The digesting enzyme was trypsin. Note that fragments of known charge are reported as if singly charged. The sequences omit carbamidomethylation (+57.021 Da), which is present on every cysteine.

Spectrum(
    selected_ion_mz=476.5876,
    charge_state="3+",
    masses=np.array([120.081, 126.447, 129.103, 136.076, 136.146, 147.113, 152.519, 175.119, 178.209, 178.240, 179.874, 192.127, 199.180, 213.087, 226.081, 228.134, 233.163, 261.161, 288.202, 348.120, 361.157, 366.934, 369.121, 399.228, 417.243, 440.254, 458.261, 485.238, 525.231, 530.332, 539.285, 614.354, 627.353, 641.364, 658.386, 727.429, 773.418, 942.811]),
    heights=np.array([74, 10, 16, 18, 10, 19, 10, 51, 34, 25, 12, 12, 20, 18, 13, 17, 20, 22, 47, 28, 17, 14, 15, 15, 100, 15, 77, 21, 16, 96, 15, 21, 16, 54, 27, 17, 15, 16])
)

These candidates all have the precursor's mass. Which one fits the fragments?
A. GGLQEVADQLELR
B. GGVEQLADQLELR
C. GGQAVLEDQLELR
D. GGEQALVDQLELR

Option A.

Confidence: very high, 99%
Fragment matches:
ion	m/z
y1	175.119
b3	228.134
y2	288.202
y3-H2O	399.228
y3	417.243
b5	485.238
y4	530.332
y5-NH3	641.364
y5	658.386
y6	773.418